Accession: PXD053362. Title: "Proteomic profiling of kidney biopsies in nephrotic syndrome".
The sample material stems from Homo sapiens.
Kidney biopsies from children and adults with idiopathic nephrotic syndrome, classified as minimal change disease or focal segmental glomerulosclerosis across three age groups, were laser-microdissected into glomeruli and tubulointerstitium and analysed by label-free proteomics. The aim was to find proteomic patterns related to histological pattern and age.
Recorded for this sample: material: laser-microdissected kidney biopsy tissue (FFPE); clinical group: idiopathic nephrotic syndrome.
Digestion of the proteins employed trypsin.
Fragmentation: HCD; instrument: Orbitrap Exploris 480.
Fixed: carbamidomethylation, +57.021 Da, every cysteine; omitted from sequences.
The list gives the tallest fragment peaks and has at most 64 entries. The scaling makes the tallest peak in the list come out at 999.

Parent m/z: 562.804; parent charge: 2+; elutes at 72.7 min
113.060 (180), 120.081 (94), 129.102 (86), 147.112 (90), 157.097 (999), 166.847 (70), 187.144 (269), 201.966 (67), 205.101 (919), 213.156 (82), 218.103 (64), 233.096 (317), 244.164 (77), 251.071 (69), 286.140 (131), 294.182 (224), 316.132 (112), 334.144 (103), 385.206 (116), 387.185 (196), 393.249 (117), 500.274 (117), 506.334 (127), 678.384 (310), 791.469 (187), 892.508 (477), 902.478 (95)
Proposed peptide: TMTLGDIVFK (99%)
Monoisotopic mass: 1123.5947 Da
Explained peaks:
120.081: imm(F)
129.102: y(1)-H2O+
147.112: y(1)+
205.101: a(2)+
233.096: b(2)+
286.140: internal LGD
294.182: y(2)+
316.132: b(3)-H2O+
334.144: b(3)+
385.206: internal GDIV
387.185: internal TLGD
393.249: y(3)+
506.334: y(4)+
678.384: y(6)+
791.469: y(7)+
892.508: y(8)+